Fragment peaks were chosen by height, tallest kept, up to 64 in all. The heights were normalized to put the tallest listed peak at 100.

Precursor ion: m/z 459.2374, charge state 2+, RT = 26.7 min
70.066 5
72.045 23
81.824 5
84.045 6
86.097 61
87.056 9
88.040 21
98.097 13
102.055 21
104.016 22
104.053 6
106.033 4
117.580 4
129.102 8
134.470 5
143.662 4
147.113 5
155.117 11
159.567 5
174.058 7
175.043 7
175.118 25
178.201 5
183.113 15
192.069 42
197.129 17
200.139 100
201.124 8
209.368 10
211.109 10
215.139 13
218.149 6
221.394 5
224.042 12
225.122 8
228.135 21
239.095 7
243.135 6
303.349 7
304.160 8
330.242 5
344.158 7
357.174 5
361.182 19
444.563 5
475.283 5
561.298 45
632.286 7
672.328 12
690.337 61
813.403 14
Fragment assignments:
mz,ion
84.045,immonium E-H2O
86.097,immonium L/I
87.056,a1+
102.055,immonium E
175.118,y1+
183.113,int(SL-H2O)
200.139,a2+
201.124,int(SL)
211.109,b2-NH3+
228.135,b2+
304.160,y2+
344.158,y3-NH3+
357.174,b3+
361.182,y3+
561.298,y5+
672.328,y6-H2O+
690.337,y6+
Rank 1: NLESLGER [very high, 99%]
Modifications: none; Chemical formula: C37H64N12O15; Monoisotopic mass: 916.4614 Da; Explained intensity: 57%; Backbone bonds with an ion: 5 of 7; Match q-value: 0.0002; Order taken from the database: N1-L2, S4-L5

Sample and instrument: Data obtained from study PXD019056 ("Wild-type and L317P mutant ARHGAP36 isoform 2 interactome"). Species: Mus musculus. The study asks which proteins preferentially bind active ARHGAP36 isoform 2, a Gli-activating GAP-like protein. NIH-3T3 fibroblasts were retrovirally transduced with LAP-tagged wild-type or inactive L317P mutant ARHGAP36, and interactors were isolated by tandem affinity purification and compared by spectral counting. The sample: strain: NIH-3T3; material: fibroblast cells; treatment: retroviral transduction of ARHGAP36-LAP; time: 24 hours after transduction; medium: DMEM with 10% calf serum; extract: LAP tandem affinity purification (anti-GFP and S-protein beads), on-bead digest. For digestion, trypsin was used.